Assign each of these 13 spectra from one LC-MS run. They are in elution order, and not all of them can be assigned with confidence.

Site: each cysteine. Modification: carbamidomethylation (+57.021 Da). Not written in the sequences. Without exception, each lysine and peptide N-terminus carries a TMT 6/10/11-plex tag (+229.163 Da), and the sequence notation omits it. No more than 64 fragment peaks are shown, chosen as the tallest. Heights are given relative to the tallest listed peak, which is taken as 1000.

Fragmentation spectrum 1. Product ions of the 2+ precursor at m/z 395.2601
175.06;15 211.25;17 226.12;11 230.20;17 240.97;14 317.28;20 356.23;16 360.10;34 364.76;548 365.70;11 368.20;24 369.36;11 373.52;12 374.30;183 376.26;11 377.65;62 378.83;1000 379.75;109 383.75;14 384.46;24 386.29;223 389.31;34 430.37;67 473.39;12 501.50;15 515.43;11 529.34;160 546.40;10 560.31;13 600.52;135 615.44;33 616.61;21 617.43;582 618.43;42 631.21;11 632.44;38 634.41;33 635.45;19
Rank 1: unknown

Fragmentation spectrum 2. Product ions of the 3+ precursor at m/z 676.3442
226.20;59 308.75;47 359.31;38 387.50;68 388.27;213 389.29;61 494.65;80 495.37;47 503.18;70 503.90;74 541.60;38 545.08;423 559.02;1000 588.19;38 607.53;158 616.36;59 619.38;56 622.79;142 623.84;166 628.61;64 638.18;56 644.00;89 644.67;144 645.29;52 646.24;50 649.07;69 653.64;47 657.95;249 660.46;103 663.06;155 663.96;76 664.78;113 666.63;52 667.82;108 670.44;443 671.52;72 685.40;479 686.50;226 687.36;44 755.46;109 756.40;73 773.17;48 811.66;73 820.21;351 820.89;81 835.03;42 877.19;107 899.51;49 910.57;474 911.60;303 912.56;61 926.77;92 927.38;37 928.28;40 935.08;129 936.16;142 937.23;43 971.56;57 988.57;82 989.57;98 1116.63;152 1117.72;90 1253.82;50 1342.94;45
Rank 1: no confident match

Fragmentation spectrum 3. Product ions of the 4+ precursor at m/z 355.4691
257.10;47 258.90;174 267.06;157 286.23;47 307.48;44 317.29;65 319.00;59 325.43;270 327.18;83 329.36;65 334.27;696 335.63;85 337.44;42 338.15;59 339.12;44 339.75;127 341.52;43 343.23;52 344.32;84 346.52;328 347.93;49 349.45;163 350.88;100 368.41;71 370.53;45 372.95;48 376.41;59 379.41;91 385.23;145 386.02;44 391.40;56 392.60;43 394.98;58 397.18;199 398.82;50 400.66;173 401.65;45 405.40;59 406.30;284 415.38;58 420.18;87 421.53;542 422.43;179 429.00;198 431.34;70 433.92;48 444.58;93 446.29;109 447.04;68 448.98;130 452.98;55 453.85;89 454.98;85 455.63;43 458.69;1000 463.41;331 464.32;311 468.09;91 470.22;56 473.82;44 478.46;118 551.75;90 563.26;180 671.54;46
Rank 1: none found

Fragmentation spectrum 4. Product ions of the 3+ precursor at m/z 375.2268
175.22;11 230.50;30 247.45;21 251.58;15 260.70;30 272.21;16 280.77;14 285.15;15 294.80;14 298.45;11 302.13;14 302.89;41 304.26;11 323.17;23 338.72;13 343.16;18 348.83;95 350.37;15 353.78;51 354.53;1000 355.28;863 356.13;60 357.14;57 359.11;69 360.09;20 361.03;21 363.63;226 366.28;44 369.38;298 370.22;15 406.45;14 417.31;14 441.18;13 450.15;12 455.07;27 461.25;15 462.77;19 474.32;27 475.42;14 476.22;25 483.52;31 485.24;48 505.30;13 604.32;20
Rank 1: no reliable match

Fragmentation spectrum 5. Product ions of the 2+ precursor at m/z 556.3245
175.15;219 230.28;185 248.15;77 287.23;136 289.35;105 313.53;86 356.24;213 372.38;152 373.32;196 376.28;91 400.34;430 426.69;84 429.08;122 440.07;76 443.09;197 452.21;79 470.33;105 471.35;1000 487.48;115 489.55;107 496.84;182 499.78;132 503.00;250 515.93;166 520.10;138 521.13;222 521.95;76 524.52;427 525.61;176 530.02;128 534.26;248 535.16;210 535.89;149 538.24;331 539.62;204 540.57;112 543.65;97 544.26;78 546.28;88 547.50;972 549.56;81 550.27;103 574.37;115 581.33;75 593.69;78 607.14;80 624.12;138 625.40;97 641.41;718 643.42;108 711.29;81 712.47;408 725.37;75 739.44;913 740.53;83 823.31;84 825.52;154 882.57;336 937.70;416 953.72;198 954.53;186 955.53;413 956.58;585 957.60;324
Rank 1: GLAPGNPTR (prob. 0.95)
Annotated peaks: 471.35 is b3 | 547.50 is precursor-H2O++ | 739.44 is b6 | 641.41 is y6 | 400.34 is b2 | 937.70 is b8 | 712.47 is y7 | 175.15 is y1 | 356.24 is y3-NH3 | 373.32 is y3 | 825.52 is y8 | 372.38 is a2 | 287.23 is b1 | 470.33 is y4-NH3 | 625.40 is b5 | 740.53 is b6 M+1 | 544.26 is y5

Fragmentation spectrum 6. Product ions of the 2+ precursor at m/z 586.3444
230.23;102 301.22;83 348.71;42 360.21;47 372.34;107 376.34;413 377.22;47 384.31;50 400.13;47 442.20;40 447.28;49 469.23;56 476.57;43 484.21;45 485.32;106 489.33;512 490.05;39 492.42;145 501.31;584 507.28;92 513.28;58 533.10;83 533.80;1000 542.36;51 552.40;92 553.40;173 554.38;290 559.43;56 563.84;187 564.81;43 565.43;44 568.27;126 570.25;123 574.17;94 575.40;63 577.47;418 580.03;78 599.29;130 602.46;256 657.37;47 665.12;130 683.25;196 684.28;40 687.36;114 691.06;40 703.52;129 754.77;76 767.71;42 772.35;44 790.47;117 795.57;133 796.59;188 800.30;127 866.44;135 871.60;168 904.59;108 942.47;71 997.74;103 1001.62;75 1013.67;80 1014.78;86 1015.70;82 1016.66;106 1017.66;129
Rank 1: AALGGPVAMR (prob. 0.98)
Annotated peaks: 577.47 is precursor-H2O++ | 871.60 is y9 | 866.44 is b8 | 795.57 is b7 | 599.29 is b5 | 800.30 is y8 | 687.36 is y7 | 372.34 is b2 | 485.32 is b3 | 301.22 is b1 | 542.36 is b4 | 360.21 is y3-NH3

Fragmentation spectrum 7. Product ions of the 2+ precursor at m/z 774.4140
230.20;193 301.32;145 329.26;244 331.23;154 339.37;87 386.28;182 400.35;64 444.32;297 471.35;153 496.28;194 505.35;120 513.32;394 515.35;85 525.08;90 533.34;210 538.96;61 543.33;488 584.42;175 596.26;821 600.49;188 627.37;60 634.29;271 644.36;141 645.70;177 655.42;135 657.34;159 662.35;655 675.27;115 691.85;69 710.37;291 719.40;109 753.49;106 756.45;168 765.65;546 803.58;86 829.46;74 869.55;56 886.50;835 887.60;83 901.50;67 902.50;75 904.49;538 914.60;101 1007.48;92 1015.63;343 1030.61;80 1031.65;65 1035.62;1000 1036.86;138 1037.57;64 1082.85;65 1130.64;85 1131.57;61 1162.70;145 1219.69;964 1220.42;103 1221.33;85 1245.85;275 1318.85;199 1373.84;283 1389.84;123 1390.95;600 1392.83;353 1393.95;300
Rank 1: no reliable match

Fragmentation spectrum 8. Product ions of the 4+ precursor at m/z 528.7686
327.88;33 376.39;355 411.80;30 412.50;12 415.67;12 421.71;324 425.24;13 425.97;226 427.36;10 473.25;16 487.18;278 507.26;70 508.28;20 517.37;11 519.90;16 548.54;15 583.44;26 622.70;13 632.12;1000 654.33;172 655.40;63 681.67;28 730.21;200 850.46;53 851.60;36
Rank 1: unassigned

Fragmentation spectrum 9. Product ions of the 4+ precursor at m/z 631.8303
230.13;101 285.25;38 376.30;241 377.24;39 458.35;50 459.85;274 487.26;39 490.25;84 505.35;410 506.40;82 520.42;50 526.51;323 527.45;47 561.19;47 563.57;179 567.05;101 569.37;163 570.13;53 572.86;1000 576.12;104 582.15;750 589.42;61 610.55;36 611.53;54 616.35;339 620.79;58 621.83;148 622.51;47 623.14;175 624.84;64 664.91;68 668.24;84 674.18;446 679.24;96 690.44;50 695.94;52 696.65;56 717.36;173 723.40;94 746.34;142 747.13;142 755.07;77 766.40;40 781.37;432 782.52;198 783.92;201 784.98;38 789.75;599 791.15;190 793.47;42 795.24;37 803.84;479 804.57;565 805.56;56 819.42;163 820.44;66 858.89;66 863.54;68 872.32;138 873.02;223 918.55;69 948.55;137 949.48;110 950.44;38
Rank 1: MEVTEEWKDHFEEK (prob. 0.98)
Annotated peaks: 582.15 is b10+++ | 803.84 is b9++ | 674.18 is b12+++ | 781.37 is y4 | 505.35 is y2 | 526.51 is y8+++ | 459.85 is y5++ | 376.30 is y1 | 782.52 is y4 M+1 | 717.36 is b13+++ | 569.37 is y9+++ | 819.42 is b5 | 746.34 is b8++ | 872.32 is b10++ | 948.55 is b6 | 679.24 is y12+++ | 490.25 is b2 | 506.40 is y2 M+1 | 918.55 is y5 | 820.44 is b5 M+1 | 589.42 is b3 | 695.94 is y7++ | 690.44 is b4 | 487.26 is y2-H2O | 377.24 is y1 M+1

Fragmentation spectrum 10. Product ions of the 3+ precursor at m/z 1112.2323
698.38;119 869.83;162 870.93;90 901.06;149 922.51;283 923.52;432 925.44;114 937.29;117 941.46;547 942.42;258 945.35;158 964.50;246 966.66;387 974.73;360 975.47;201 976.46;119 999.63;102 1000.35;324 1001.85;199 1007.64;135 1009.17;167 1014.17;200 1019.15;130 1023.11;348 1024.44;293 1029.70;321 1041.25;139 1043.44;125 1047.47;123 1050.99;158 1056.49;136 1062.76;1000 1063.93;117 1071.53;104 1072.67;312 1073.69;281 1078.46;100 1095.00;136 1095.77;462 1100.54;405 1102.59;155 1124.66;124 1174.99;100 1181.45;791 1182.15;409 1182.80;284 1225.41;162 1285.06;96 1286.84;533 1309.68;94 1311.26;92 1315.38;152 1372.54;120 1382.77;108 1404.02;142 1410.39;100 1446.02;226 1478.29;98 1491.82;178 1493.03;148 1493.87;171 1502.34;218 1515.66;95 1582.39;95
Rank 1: no confident match

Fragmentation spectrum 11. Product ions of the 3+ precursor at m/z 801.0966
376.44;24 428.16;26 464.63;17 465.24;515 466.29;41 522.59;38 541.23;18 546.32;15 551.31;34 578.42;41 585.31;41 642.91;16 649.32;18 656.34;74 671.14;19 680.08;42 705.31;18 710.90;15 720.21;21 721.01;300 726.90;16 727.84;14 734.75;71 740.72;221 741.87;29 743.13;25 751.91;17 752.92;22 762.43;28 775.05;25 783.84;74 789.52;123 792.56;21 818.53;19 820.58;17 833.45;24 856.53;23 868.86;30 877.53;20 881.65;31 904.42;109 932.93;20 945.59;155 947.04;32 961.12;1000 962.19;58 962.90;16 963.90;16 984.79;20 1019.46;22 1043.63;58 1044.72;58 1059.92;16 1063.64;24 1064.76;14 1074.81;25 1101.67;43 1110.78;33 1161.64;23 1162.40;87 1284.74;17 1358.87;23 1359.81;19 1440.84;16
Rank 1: not identified

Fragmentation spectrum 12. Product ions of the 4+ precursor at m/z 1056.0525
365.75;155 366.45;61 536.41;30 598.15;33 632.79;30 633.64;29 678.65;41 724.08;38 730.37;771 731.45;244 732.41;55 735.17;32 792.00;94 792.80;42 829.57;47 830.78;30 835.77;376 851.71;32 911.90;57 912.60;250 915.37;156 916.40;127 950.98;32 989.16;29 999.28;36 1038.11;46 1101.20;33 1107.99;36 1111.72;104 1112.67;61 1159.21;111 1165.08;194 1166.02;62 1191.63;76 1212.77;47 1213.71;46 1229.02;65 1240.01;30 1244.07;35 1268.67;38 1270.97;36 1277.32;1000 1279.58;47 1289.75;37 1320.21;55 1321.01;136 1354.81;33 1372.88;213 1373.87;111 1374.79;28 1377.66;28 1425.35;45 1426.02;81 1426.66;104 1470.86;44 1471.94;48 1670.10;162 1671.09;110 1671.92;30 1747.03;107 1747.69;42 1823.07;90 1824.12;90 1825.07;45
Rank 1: VWLDTAPVTCPLSPPSAPIATVTSFNYYNVPPCK (prob. 0.90)
Annotated peaks: 730.37 is y4 | 835.77 is b13++ | 731.45 is y4 M+1 | 1372.88 is b10 | 1670.10 is b13 | 915.37 is b6 | 365.75 is y4++ | 1373.87 is b10 M+1 | 1671.09 is b13 M+1 | 1111.72 is b8 | 792.00 is b12++ | 1112.67 is b8 M+1 | 1320.21 is y22++ | 829.57 is y5 | 1212.77 is b9 | 1425.35 is y24++ | 1354.81 is b10-H2O | 536.41 is y2

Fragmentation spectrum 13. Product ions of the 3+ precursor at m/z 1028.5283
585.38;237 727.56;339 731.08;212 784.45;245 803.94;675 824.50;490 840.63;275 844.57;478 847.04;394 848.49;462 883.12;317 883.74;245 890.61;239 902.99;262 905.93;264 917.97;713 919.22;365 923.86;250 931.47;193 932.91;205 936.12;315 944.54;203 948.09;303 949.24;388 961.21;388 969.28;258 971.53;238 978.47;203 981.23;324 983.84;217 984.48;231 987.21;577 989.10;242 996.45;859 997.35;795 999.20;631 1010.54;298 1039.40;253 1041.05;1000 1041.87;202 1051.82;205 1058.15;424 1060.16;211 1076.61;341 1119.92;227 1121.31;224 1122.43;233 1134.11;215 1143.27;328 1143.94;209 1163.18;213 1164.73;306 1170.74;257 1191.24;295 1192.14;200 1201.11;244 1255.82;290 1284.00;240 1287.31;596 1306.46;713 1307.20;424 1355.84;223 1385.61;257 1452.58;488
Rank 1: no confident match

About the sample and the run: The sample is from Paratrimastix pyriformis. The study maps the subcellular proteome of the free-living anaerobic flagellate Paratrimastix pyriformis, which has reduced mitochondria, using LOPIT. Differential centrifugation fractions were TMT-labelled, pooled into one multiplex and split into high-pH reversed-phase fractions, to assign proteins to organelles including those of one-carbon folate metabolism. Recorded for this sample: material: cells; tmt channels: differential centrifugation subcellular fractions (LOPIT). Enzyme: trypsin. Instrument: Orbitrap Fusion, CID. MS2 resolution: low (0.5 m/z tolerance).